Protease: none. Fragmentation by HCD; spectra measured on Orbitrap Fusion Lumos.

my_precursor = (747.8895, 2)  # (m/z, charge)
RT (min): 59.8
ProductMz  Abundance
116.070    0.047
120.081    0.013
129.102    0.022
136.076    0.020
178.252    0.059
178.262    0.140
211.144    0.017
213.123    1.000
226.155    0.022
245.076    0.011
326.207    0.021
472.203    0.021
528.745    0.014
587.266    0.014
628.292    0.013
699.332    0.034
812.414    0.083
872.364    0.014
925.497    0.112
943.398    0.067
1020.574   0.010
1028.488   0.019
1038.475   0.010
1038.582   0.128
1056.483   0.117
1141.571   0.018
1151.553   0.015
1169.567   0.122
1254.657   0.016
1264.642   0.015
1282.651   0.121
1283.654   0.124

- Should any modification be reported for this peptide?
  No modification to report.

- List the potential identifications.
  DEPKSGEEALIIPP
Match confidence: 0.99

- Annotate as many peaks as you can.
  y2 213.123 | b12 13C 1283.654 | b11 1169.567 | b12 1282.651 | b10 1056.483 | b9 943.398 | y1 116.070 | internal PK 226.155 | b9++ 472.203 | y3 326.207 | a10 1028.488 | a11 1141.571 | internal IP 211.144 | a12 1254.657 | b11-H2O 1151.553 | b12-H2O 1264.642 | b8 872.364 | b10++ 528.745 | internal PKSGEE 628.292 | b2 245.076 | b10-H2O 1038.475

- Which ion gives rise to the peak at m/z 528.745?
  The peak at m/z 528.745 is b10++: the first 10 residues (DEPKSGEEAL), charge 2+.